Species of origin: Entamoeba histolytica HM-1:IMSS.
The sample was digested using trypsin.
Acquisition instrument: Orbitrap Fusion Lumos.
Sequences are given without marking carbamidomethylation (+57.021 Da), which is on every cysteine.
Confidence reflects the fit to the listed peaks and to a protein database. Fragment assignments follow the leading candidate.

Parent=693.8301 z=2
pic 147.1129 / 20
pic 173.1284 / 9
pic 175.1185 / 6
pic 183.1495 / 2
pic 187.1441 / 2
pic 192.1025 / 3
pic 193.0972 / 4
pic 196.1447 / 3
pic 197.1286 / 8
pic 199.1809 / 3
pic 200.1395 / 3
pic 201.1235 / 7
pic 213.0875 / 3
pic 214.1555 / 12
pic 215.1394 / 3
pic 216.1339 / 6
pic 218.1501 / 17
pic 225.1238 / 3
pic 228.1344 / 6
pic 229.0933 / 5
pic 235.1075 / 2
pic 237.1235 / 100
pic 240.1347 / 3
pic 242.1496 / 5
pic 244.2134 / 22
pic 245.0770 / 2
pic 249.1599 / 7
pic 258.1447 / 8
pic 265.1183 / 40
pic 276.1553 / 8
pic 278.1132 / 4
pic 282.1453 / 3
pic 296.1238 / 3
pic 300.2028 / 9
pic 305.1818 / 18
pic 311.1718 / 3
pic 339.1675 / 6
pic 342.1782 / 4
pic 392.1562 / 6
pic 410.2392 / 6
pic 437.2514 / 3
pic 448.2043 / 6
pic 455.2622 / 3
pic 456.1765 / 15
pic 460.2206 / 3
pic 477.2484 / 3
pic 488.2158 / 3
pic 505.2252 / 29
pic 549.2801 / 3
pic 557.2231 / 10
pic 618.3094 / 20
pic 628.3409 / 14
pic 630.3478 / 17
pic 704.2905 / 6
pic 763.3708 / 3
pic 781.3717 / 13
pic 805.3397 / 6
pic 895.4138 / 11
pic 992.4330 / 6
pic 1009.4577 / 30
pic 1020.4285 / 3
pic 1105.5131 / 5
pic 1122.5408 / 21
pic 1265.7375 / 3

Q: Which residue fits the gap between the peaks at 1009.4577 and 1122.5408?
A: The gap is 113.0831, which matches leucine or isoleucine (L/I), residue mass 113.0841.

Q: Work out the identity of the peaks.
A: 147.11 y1 | 276.16 y2 | 448.20 y4 | 505.23 y5 | 618.31 y6 | 781.37 y7 | 895.41 y8 | 1009.46 y9 | 1122.54 y10 | 265.12 b2 | 258.14 y2-H2O | 992.43 y9-NH3 | 1105.51 y10-NH3 | 237.12 a2 | 200.14 int(IN-CO) | 228.13 int(IN) | 229.09 int(NN) | 245.08 int(DE) | 278.11 int(NY) | 342.18 int(INN) | 392.16 int(NNY)

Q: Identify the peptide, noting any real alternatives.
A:
* TYINNYLGGDEK, near certain